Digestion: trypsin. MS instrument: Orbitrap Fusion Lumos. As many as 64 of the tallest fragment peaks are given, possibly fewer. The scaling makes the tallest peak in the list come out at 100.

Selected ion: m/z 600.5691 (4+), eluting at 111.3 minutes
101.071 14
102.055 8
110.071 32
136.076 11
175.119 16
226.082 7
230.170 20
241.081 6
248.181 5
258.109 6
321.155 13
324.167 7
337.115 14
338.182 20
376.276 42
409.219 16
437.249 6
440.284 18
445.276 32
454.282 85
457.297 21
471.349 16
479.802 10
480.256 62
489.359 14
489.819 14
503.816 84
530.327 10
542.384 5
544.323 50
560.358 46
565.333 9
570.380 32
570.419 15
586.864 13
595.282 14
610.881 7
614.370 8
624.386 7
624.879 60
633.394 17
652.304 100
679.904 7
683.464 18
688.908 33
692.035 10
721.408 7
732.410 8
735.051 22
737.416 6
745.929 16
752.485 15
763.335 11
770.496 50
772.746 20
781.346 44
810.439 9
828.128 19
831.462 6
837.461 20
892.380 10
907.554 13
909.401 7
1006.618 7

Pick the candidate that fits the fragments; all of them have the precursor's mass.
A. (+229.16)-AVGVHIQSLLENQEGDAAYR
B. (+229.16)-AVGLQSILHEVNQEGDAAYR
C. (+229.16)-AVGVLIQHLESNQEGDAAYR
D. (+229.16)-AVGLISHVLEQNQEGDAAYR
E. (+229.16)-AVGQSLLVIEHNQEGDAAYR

The peptide is (+229.16)-AVGLISHVLEQNQEGDAAYR (D).

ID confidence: 0.99
Ion assignments: 652.304 [y6], 454.282 [b7²⁺], 503.816 [b8²⁺], 480.256 [y4], 624.879 [b10²⁺], 770.496 [b6], 560.358 [b9²⁺], 781.346 [y7], 688.908 [b11²⁺], 445.276 [b7-H2O²⁺], 570.380 [b4], 110.071 [imm(H)], 457.297 [b3], 230.170 [whole tag], 338.182 [y2], 683.464 [b5], 175.119 [y1], 409.219 [y3], 745.929 [b12²⁺], 752.485 [b6-H2O], 101.071 [imm(Q)], 595.282 [y5], 907.554 [b7], 321.155 [y2-NH3], 763.335 [y7-H2O], 136.076 [imm(Y)], 892.380 [y8-NH3], 102.055 [imm(E)], 679.904 [b11-H2O²⁺], 1006.618 [b8], 909.401 [y8], 324.167 [SHV internal], 737.416 [b12-NH3²⁺], 437.249 [ISHV internal], 258.109 [EQ internal], 542.384 [a4]